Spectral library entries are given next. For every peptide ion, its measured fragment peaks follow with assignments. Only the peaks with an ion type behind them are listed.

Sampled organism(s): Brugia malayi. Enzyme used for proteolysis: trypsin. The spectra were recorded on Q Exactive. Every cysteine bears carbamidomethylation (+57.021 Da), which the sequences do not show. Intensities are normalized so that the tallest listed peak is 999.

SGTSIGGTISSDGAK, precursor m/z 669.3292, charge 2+
129.102 70 y1-H2O
130.086 110 y1-NH3
145.061 192 b2
147.113 230 y1
187.144 88 int. TI-CO
201.123 87 y2-NH3
215.139 98 int. TI
228.098 158 b3-H2O
246.107 92 b3
275.171 256 y3
315.129 355 b4-H2O
428.214 331 b5-H2O
446.223 152 b5
477.229 90 y5
485.235 87 b6-H2O
564.261 220 y6
660.325 200 p-H2O++
677.345 127 y7
778.396 90 y8
835.411 252 y9
892.435 999 y10
1005.523 148 y11
1092.544 103 y12
Confidence in the match: 99%

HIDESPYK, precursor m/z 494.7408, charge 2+
102.055 138 E immonium
110.071 999 H immonium
129.102 381 y1-H2O
130.086 301 y1-NH3
136.075 244 Y immonium
147.112 314 y1
157.096 59 int. SP-CO
185.091 58 int. SP
201.122 124 int. ID-CO
223.154 360 a2
229.117 51 int. ID
251.149 149 b2
310.175 61 y2
366.175 58 b3
407.226 122 y3
564.237 82 b5-H2O
582.250 163 b5
738.322 128 y6
851.410 89 y7
Confidence in the match: 99%

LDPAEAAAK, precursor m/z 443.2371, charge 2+
115.087 49 int. AA-CO
129.102 247 y1-H2O
130.086 128 y1-NH3
141.102 140 int. PA-CO
143.081 62 int. AA
147.113 163 y1
169.097 180 int. PA
173.092 41 int. AE-CO
183.077 34 int. AE-H2O
201.087 84 int. AE
201.123 260 a2
218.149 119 y2
229.118 258 b2
254.113 35 int. AEA-H2O
272.124 103 int. AEA
280.129 28 int. PAE-H2O
284.122 30 int. DPA
289.186 94 y3
298.139 264 int. PAE
329.181 999 y7++
343.161 50 int. AEAA
360.222 92 y4
369.177 104 int. PAEA
386.694 61 y8++
440.213 106 int. PAEAA
489.265 96 y5
511.252 32 int. PAEAAA
560.303 170 y6
657.356 511 y7
772.382 65 y8
Confidence in the match: 99%